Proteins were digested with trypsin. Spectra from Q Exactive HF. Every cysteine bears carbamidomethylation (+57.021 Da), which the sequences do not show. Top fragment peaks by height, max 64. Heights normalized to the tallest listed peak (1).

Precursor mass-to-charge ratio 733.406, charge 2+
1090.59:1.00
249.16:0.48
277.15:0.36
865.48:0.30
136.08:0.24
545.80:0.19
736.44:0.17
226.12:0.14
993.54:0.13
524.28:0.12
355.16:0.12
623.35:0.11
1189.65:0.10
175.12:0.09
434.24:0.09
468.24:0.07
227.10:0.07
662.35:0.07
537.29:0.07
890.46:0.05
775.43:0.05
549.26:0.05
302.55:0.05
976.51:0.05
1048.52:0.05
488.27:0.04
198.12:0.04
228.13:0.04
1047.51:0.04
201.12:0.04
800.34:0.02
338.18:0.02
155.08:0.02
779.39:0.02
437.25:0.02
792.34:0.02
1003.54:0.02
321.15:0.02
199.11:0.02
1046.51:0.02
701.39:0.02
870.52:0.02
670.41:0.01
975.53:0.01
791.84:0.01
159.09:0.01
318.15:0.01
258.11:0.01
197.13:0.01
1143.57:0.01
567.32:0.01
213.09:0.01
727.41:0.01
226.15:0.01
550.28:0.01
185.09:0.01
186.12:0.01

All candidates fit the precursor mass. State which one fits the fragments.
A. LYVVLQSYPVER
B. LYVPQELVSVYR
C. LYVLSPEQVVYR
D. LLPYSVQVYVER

B. b and y ions with a match: 5 for A, 12 for B, 8 for C and 1 for D.

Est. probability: 99%
Identified fragments: Imm-Y (136.08); y1 (175.12); internal VP (197.13); internal PQ-CO (198.12); internal PQ (226.12); a2 (249.16); internal QE (258.11); b2 (277.15); y2-NH3 (321.15); y2 (338.18); internal PQE (355.16); y3 (437.25); internal PQEL (468.24); y8-H2O++ (488.27); y4 (524.28); y9-NH3++ (537.29); y9++ (545.80); internal PQELV (567.32); y5 (623.35); y6 (736.44); y7 (865.48); y8-H2O (975.53); y8-NH3 (976.51); y8 (993.54); y9 (1090.59); y10 (1189.65)